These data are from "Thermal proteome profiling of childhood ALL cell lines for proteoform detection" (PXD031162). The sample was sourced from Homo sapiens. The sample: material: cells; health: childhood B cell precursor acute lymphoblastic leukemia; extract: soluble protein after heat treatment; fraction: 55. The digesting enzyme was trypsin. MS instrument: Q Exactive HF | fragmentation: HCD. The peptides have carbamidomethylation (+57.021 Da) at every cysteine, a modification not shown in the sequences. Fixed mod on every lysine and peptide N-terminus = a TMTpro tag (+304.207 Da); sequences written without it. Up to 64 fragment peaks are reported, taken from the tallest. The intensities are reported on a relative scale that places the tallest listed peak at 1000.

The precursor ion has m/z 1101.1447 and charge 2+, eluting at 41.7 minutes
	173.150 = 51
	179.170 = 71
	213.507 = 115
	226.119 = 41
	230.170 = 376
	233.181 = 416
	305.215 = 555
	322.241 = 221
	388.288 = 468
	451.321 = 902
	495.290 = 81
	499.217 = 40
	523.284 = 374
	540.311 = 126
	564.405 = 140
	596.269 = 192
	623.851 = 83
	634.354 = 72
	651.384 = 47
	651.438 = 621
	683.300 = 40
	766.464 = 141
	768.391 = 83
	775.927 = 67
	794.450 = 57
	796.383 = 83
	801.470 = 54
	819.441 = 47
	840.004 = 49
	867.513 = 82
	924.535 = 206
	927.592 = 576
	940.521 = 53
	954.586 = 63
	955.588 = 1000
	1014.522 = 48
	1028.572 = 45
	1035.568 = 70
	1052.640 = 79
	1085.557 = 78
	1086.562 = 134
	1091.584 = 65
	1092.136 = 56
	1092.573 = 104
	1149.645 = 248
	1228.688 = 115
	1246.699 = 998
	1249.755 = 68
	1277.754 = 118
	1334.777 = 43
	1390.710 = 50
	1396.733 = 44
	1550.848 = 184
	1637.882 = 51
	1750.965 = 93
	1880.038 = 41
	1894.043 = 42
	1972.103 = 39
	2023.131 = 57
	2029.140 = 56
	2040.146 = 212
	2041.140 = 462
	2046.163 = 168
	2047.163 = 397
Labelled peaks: int PQ = 226.12; whole tag = 305.22; y1 = 451.32; a1 = 495.29; int PQGTD = 499.22; b1 = 523.28; y2 = 564.41; int PPQGTD = 596.27; y9²⁺ = 623.85; y3 = 651.44; y4 = 766.46; b8²⁺ = 775.93; b9²⁺ = 819.44; y10²⁺ = 840.00; y5 = 867.51; y6 = 924.54; a2 = 927.59; b2 = 955.59; y7-NH3 = 1035.57; b3 = 1052.64; precursor-H2O²⁺ = 1092.14; y8 = 1149.65; y9-H2O = 1228.69; y9 = 1246.70; a5 = 1249.76; b5 = 1277.75; b6 = 1334.78; b8 = 1550.85; b9 = 1637.88; b10 = 1750.97
Peptide: W[Dioxidation]KPPQGTDSIK, very likely, 90%
Modified residues: dioxidation on W1
Formula: C81[13C]21H164N18[15N]6O28
Calculated monoisotopic mass: 2200.2674 Da
Precursor error: +3.4 ppm
Explained intensity: 62%
Cleavages seen: 9 of 10
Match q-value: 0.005
Protein match: Poly(U)-binding-splicing factor PUF60 (PUF60, Q9UHX1)
Position in protein: 33-43
Precursor neutral mass: 2200.275 Da
Order not fixed by the main ion series: P4-Q5